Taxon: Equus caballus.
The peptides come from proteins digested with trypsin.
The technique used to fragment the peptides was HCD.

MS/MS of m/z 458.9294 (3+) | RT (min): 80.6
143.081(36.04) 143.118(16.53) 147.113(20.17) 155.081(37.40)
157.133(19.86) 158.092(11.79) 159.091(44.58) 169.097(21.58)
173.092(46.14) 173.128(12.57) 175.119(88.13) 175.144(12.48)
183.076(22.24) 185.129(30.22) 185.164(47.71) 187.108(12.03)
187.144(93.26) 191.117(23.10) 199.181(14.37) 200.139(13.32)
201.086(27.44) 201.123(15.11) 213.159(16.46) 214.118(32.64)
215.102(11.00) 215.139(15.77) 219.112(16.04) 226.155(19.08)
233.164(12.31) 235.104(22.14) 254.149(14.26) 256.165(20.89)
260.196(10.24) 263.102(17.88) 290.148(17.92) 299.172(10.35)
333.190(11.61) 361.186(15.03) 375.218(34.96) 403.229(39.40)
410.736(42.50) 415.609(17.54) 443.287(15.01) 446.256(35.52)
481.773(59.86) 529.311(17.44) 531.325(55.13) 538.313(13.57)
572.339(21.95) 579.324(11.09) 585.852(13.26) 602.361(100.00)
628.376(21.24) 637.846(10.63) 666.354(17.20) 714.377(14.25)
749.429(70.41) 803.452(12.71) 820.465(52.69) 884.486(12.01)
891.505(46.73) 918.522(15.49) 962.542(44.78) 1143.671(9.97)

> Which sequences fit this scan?
EAVIAAAFAKLDR (confidence 99%)

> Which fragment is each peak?
int(AA) 143.08
int(IA-CO) 157.13
y(1)-NH3 158.09
a(2) 173.09
y(1) 175.12
b(2)-H2O 183.08
int(IA) 185.13
int(VI-CO) 185.16
int(AF-CO) 191.12
int(AK) 200.14
b(2) 201.09
int(VI) 213.16
int(AAA) 214.12
int(AF) 219.11
int(IAA) 256.17
y(2) 290.15
int(AAAF) 361.19
y(6)^2 375.22
y(3) 403.23
y(7)^2 410.74
y(8)^2 446.26
y(9)^2 481.77
y(10)-H2O^2 529.31
y(4) 531.33
y(10)^2 538.31
y(5) 602.36
y(6) 749.43
y(7) 820.47
y(8) 891.51
y(9) 962.54

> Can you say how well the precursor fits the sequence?
Calculation gives m/z 458.9295, hence an error of -0.2 ppm.

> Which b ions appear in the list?
b2.

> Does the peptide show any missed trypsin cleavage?
1 left uncut: after K10.